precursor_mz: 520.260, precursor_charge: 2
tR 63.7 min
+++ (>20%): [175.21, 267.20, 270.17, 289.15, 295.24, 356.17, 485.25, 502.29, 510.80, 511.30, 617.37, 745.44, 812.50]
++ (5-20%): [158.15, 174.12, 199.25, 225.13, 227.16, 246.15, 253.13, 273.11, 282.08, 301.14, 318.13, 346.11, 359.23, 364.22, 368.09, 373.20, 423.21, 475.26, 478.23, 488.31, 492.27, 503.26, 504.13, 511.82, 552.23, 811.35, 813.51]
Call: FFQEELAR (prob. 99%)
Protein: NAD(P)-binding domain-containing protein (AB1Y20_003706, A0AB34J5E6)
Position in protein: 303-310
Order not fixed by the main ion series: none
Marked peaks: 175.21 -> y1, 246.15 -> y2, 359.23 -> y3, 488.31 -> y4, 617.37 -> y5, 745.44 -> y6, 373.20 -> y6 2+, 295.24 -> b2, 423.21 -> b3, 552.23 -> b4, 158.15 -> y1-NH3, 267.20 -> a2, 511.30 -> precursor-H2O 2+

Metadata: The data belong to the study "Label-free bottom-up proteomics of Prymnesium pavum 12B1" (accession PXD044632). Sampled organism(s): Prymnesium parvum. Protein cleavage by trypsin. Instrument: Orbitrap Fusion; fragmentation: CID. Fragment tolerance: 0.5 m/z.